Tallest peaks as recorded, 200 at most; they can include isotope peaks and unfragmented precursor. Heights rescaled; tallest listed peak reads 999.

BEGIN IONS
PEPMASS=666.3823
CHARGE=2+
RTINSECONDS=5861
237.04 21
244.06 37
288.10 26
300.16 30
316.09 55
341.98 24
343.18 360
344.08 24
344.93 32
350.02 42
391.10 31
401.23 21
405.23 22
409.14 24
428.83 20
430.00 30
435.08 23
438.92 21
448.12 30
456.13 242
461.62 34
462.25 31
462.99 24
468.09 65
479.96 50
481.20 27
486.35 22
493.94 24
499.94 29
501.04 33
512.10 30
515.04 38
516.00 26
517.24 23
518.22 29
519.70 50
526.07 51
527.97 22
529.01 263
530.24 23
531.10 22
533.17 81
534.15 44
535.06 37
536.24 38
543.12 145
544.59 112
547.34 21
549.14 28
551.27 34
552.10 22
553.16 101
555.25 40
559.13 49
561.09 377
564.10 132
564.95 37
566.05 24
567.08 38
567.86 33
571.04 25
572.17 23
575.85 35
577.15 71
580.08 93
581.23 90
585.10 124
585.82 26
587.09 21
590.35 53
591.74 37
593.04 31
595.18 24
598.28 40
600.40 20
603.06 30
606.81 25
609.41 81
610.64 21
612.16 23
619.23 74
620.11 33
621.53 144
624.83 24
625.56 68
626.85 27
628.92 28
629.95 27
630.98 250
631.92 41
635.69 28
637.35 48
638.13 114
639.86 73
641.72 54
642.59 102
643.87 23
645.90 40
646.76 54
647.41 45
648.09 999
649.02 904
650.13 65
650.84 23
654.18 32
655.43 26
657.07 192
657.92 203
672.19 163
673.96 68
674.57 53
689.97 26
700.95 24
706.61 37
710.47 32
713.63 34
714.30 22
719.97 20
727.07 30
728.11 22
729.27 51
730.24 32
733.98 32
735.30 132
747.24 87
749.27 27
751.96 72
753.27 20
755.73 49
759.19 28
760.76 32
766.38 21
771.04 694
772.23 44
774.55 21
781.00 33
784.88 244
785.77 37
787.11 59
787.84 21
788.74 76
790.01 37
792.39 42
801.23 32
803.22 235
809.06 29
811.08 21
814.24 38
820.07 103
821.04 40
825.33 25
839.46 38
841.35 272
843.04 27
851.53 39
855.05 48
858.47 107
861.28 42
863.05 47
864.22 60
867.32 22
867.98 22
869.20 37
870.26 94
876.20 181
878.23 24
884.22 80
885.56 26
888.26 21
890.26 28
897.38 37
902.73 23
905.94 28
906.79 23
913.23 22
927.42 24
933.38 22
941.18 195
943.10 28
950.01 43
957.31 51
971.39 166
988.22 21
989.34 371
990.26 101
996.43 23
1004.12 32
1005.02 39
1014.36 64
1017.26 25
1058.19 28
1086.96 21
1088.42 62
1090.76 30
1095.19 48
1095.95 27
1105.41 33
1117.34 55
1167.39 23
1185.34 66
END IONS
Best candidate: GFLGSVVSEIPVK (99%)
Precursor mass error: +0.3 ppm | Share of listed intensity explained: 21% | Backbone bonds with an ion: 8 of 12 | Measured neutral mass: 1330.750 Da
Peak labels: 561.09 [b6], 989.34 [b10], 343.18 [y3], 456.13 [y4], 657.07 [prec-H2O^2], 876.20 [b9], 971.39 [b10-H2O], 672.19 [y6], 543.12 [b6-H2O], 564.10 [y11^2], 585.10 [y5], 990.26 [b10 M+1], 870.26 [y8], 747.24 [b8], 533.17 [a6], 1014.36 [y10], 996.43 [y10-H2O], 753.27 [y7-H2O]

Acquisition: The protease here was trypsin. Run on Orbitrap Fusion Lumos, fragmented with CID. The fragment scans are low resolution (about ±0.5 m/z).